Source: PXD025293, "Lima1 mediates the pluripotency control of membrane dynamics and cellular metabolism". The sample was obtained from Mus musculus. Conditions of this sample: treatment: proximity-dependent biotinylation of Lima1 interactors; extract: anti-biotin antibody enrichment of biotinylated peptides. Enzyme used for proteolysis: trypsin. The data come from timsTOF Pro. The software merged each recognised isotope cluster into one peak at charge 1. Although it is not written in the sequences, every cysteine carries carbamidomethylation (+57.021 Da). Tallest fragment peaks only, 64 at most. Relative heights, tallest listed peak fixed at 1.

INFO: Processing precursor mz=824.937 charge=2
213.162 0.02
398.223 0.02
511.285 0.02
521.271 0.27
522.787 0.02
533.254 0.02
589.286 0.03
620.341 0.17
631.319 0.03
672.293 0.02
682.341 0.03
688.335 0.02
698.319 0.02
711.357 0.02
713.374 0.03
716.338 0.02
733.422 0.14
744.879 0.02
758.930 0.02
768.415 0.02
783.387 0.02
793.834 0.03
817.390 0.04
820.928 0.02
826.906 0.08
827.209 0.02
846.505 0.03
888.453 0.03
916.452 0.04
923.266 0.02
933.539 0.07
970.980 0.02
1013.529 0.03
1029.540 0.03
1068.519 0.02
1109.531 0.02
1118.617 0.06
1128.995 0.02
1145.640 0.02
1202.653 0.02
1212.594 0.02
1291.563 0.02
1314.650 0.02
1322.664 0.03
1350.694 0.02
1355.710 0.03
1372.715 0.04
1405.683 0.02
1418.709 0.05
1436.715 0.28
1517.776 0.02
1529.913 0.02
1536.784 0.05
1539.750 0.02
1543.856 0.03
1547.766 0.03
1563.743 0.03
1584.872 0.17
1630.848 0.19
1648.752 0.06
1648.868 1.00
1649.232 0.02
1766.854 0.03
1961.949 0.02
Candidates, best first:
#1 LVNGM(ox)GQSLIVSWTK (0.99)
Modifications: oxidation on M5 | Formula: C73H121N19O22S | Explained intensity: 61% | Bond coverage: 8 of 14 | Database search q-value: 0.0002 | Source protein: Exportin-T (Xpot, Q9CRT8) | Residues: 295-309 | Observed mass: 1647.859 Da
Identified fragments:
- y4, 521.271
- y5, 620.341
- y6, 733.422
- y7, 846.505
- y8, 933.539
- y10, 1118.617
- y12, 1322.664
- y13, 1436.715
- b2, 213.162
- b7, 716.338
- b9, 916.452
- b10, 1029.540
- y9-NH3++, 522.787
- y13-CH4SO, 1372.715
- y13-H2O, 1418.709
- y14-H2O, 1517.776
- a9, 888.453
- precursor, 1648.868